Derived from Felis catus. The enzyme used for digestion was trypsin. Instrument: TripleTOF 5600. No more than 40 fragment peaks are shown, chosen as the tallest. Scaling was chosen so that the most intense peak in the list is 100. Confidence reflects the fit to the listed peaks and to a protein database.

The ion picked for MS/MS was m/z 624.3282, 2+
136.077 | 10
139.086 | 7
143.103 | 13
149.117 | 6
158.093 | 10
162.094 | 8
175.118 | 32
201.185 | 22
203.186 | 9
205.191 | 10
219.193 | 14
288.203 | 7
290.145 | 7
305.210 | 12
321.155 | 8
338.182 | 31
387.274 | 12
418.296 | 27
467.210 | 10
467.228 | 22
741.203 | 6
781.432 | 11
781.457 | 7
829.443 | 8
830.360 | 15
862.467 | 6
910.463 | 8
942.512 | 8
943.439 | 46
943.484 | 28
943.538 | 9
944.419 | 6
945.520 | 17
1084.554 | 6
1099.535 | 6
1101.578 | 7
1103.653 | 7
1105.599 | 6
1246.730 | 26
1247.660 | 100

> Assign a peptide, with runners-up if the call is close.
[iTRAQ8plex]-LTFDEYR
ID confidence: 95%

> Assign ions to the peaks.
y(1)	175.118
y(2)	338.182
y(3)	467.228
y(6)	830.360
b(1)	418.296
b(4)	781.432
y(1)-NH3	158.093
y(2)-NH3	321.155
p	1247.660
Y immonium	136.077
intact tag	305.210

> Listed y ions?
y1, y2, y3 and y6.

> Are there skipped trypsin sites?
Missed sites: 0.

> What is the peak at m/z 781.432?
The annotation at m/z 781.432 is b(4), which stands for the first 4 residues (LTFD), charge 1+.